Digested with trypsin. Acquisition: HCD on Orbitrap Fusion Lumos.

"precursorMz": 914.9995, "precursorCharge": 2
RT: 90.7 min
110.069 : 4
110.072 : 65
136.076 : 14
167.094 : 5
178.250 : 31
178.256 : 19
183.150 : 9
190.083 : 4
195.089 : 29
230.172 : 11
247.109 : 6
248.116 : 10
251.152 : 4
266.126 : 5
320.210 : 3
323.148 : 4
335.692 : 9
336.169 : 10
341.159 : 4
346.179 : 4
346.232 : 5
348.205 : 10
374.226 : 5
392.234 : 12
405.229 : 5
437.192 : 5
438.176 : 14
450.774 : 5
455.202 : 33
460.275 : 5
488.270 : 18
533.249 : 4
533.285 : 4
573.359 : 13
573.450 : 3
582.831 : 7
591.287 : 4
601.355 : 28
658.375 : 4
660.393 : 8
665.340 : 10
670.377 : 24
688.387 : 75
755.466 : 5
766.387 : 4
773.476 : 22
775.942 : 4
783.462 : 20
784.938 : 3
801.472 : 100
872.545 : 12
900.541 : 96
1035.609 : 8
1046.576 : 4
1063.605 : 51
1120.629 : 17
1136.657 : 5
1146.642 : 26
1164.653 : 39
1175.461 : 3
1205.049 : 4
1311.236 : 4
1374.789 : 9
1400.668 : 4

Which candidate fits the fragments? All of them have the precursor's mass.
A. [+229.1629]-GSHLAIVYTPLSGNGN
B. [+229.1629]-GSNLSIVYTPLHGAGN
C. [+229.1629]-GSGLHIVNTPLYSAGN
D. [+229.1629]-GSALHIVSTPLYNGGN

B, peptide [+229.1629]-GSNLSIVYTPLHGAGN. Looking at matched b and y ions, we get 2 for A, 14 for B, 3 for C and 2 for D.

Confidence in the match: very strong
Fragment assignments: 190.083 y2; 455.202 y5; 665.340 y7; 766.387 y8; 374.226 b2; 488.270 b3; 601.355 b4; 688.387 b5; 801.472 b6; 900.541 b7; 1063.605 b8; 1164.653 b9; 1374.789 b11; 784.938 b13^2+; 438.176 y5-NH3; 670.377 b5-H2O; 783.462 b6-H2O; 1046.576 b8-NH3; 1146.642 b9-H2O; 775.942 b13-H2O^2+; 346.232 a2; 460.275 a3; 573.359 a4; 660.393 a5; 773.476 a6; 872.545 a7; 1035.609 a8; 1136.657 a9; 167.094 int(HG-CO); 195.089 int(HG); 251.152 int(LH); 266.126 int(HGA); 323.148 int(HGAG); 348.205 int(PLH); 405.229 int(PLHG); 533.285 int(PLHGAG); 110.072 imm. H; 136.076 imm. Y; 230.172 cleaved tag